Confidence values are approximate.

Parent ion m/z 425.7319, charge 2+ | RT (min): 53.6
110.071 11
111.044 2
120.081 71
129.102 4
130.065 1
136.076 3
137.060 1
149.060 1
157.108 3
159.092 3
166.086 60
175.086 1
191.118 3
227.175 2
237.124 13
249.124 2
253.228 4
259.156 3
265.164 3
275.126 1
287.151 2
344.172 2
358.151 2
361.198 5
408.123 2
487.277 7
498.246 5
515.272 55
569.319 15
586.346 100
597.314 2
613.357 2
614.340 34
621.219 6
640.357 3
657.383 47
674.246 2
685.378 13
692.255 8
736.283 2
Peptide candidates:
1. RFGPGVAF, probability 0.99
Molecular formula: C41H59N11O9 | Theoretical neutral mass: 849.4497 Da | Precursor mass error: -0.6 ppm | Intensity explained: 82% | Bonds covered: 4 of 7 | From protein: Keratin, type I cytoskeletal 19 (KRT19, P08727) | Protein positions: 24-31 | Species: Homo sapiens | Measured neutral mass: 849.449 Da | Order taken from the database: R1-G3, P4-G5
Explained peaks: Imm-F = 120.081, y1 = 166.086, y2 = 237.124, b2-NH3 = 287.151, b3-NH3 = 344.172, b3 = 361.198, a5 = 487.277, b5-NH3 = 498.246, b5 = 515.272, a6 = 586.346, b6-NH3 = 597.314, b6 = 614.340, a7 = 657.383, b7 = 685.378

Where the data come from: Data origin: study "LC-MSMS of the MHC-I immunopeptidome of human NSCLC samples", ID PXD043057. This sample is of Homo sapiens origin. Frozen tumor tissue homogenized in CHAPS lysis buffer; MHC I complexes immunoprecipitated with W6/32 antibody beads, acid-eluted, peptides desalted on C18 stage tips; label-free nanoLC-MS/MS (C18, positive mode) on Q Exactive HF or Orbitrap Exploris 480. Conditions of this sample: material: lung tumor tissue; clinical group: non-small cell lung carcinoma; extract: MHC class I immunoprecipitation (W6/32), eluted peptides. Which protease was used? None; the peptides were measured undigested.